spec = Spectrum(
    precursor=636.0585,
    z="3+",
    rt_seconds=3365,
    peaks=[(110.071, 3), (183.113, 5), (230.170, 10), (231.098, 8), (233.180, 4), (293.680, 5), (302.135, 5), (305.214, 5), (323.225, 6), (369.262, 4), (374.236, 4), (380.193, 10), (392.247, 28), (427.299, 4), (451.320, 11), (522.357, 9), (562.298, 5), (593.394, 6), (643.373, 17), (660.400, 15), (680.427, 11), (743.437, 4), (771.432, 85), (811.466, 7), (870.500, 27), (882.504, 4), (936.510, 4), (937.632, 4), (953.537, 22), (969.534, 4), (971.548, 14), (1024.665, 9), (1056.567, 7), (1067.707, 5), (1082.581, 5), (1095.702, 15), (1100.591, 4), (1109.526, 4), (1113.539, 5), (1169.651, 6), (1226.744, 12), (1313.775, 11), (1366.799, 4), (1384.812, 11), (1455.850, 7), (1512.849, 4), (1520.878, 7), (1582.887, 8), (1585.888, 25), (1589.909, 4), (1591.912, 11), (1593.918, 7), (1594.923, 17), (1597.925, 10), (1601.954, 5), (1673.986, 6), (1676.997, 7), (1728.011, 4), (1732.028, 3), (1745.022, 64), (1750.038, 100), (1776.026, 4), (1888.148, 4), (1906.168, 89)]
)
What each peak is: y1 (451.320), y2 (522.357), y3 (593.394), y4 (680.427), y5 (811.466), y6 (882.504), y7 (969.534), y8 (1056.567), y9 (1169.651), b1^2 (369.262), b3 (937.632), b4 (1024.665), b5 (1095.702), b6 (1226.744), b7 (1313.775), b8 (1384.812), b9 (1455.850), b8-H2O (1366.799), a5 (1067.707), p (1906.168), tag ion (305.214)
Peptide: [TMTpro]-K[TMTpro]LSSAMSAAK[TMTpro] (very high)
Modifications: a TMTpro tag on the N-terminus, a TMTpro tag on K1 and a TMTpro tag on K10
Theoretical neutral mass: 1905.1539 Da
Mass error: -0.1 ppm
Intensity explained: 29%
Backbone bonds with an ion: 9 of 9
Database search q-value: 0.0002
Protein: Malate dehydrogenase, cytoplasmic (Mdh1, O88989)
Residues: 239-248
Observed mass: 1905.154 Da
Order taken from the database: none

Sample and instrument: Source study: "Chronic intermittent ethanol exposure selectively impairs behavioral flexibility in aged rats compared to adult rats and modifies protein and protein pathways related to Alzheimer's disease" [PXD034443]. The sample originates from Rattus norvegicus. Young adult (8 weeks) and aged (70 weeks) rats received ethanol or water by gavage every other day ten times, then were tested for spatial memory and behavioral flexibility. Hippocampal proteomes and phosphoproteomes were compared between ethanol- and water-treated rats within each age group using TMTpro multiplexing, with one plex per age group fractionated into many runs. Sample details: material: hippocampus; time: young adult (8 weeks old at start); tmt mix: ethanol gavage and water gavage rats; fraction: 1. The digesting enzyme was trypsin. Spectrometer: Q Exactive HF.